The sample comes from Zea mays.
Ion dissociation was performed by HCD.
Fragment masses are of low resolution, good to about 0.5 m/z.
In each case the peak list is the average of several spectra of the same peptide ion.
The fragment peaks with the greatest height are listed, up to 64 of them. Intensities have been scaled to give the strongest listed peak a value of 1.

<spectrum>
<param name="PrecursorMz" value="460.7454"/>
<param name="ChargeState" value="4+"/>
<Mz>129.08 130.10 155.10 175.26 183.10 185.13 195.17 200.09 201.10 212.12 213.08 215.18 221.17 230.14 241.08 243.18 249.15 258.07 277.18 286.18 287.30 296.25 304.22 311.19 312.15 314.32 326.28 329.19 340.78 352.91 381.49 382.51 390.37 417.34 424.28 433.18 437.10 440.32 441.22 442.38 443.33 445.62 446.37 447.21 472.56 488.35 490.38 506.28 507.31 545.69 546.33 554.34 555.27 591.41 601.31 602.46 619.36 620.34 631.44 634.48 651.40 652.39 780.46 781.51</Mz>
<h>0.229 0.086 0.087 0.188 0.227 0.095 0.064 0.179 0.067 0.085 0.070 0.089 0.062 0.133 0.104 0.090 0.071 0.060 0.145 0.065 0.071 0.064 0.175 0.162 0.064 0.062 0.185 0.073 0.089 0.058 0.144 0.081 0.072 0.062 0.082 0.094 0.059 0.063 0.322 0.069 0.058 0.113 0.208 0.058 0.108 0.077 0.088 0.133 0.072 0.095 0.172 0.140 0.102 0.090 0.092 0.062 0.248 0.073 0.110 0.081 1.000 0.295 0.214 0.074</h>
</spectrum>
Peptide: TKFEILEAQEPIHER - 99%
Modified residues: none
Elemental formula: C82H130N22O26
Matched intensity: 45%
Residues the ladder does not order: T1-K2, F3-E4, L6-E7, A8-Q9
Peak annotations:
175.26,y1
221.17,y3^2+
230.14,b2
286.18,y2-H2O
304.22,y2
326.28,y5^2+
441.22,y3
442.38,y3 isotope
488.35,b4-H2O
490.38,y8^2+
506.28,b4
554.34,y4
591.41,a5
619.36,b5
620.34,b5 isotope
651.40,y5
652.39,y5 isotope
780.46,y6
781.51,y6 isotope